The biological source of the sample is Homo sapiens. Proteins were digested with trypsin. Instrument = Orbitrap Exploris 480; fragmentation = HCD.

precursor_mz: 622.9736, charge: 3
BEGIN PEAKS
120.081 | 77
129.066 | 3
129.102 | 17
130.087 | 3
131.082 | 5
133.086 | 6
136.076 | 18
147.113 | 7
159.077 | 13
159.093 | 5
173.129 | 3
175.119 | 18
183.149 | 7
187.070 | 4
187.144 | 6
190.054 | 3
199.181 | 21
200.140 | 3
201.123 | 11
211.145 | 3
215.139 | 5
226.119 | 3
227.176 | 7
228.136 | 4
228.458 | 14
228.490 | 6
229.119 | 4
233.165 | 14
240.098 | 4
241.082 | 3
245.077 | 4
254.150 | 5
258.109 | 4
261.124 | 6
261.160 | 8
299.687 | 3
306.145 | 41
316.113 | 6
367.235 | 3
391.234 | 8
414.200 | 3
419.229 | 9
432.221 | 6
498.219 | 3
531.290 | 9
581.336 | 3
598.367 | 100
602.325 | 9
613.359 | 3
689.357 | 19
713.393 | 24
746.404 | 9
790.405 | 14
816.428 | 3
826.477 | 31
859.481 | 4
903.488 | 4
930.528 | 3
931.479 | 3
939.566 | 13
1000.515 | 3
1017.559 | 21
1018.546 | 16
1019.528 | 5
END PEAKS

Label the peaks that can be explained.
131.08 a2
136.08 imm. Y
159.08 b2
175.12 y1
254.15 b3-H2O
432.22 y3
498.22 b5-H2O
531.29 y4
602.33 y5
689.36 y6
790.41 y7
903.49 y8

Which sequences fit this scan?
#1 ASIDEAYVDLTSAVQER, secure

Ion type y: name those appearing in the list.
y1, y3, y4, y5, y6, y7 and y8.

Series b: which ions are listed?
b2.

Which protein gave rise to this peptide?
DNA polymerase eta (POLH, Q9Y253), residues 112 to 128.

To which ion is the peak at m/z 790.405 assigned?
The ion y7 accounts for m/z 790.405: the last 7 residues (TSAVQER), charge 1+.